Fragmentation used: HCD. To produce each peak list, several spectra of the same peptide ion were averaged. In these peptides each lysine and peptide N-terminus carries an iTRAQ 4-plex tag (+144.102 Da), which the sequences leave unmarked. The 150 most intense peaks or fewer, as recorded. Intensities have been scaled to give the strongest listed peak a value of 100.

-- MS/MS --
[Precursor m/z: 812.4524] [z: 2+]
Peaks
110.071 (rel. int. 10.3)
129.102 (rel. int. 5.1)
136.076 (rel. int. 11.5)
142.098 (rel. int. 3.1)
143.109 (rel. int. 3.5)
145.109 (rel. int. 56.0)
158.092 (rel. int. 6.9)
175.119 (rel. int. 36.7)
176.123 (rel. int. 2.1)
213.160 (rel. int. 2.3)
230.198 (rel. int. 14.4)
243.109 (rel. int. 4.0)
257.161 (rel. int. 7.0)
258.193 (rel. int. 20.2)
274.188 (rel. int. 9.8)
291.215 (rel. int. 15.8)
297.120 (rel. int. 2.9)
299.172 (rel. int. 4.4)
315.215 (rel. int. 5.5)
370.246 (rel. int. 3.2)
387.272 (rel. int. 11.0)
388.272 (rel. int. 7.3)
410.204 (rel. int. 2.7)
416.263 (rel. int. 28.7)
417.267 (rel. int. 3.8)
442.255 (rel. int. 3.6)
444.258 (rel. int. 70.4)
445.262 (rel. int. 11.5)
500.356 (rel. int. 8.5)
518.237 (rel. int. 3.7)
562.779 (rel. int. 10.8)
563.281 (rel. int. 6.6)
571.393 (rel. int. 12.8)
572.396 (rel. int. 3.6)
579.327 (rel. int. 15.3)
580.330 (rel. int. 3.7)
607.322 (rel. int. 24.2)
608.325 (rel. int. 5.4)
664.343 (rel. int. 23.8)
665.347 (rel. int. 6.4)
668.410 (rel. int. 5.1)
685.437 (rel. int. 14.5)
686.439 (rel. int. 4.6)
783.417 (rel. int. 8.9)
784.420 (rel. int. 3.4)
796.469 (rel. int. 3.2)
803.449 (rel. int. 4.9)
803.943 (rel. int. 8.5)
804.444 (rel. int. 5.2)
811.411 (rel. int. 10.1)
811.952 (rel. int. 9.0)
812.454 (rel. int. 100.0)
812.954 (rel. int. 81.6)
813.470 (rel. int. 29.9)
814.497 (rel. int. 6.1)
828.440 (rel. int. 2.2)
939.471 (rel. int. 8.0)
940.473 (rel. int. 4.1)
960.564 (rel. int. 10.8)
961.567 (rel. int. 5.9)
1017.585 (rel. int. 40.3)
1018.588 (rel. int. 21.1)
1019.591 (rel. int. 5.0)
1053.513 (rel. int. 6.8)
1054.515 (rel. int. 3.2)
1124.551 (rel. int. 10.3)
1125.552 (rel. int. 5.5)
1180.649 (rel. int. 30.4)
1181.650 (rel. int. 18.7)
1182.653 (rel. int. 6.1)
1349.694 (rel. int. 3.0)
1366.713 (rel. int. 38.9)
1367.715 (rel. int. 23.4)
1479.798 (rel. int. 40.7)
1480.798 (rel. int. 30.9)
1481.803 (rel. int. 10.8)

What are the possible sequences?
LGEYGFQNALIVR
Probability correct: 99%

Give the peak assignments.
| m/z | ion |
|---|---|
| 136.076 | immonium Y |
| 145.109 | whole tag |
| 158.092 | y1-NH3 |
| 175.119 | y1 |
| 176.123 | y1 iso1 |
| 213.160 | int. IV |
| 230.198 | a1 |
| 243.109 | int. QN |
| 257.161 | y2-NH3 |
| 258.193 | b1 |
| 274.188 | y2 |
| 299.172 | int. NAL |
| 315.215 | b2 |
| 370.246 | y3-NH3 |
| 387.272 | y3 |
| 416.263 | a3 |
| 417.267 | a3 iso1 |
| 444.258 | b3 |
| 445.262 | b3 iso1 |
| 500.356 | y4 |
| 571.393 | y5 |
| 572.396 | y5 iso1 |
| 579.327 | a4 |
| 580.330 | a4 iso1 |
| 607.322 | b4 |
| 608.325 | b4 iso1 |
| 664.343 | b5 |
| 665.347 | b5 iso1 |
| 668.410 | y6-NH3 |
| 685.437 | y6 |
| 686.439 | y6 iso1 |
| 796.469 | y7-NH3 |
| 803.449 | p-H2O++ |
| 803.943 | p-NH3++ |
| 804.444 | p-NH3++ iso1 |
| 812.454 | p++ |
| 812.954 | p++ iso1 |
| 813.470 | p++ iso2 |
| 939.471 | b7 |
| 940.473 | b7 iso1 |
| 960.564 | y8 |
| 961.567 | y8 iso1 |
| 1017.585 | y9 |
| 1018.588 | y9 iso1 |
| 1019.591 | y9 iso2 |
| 1053.513 | b8 |
| 1054.515 | b8 iso1 |
| 1124.551 | b9 |
| 1125.552 | b9 iso1 |
| 1180.649 | y10 |
| 1181.650 | y10 iso1 |
| 1182.653 | y10 iso2 |
| 1349.694 | y12-NH3 |
| 1366.713 | y12 |
| 1367.715 | y12 iso1 |

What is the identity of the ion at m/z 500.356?
Assignment for m/z 500.356: y4, i.e. the last 4 residues (LIVR), charge 1+.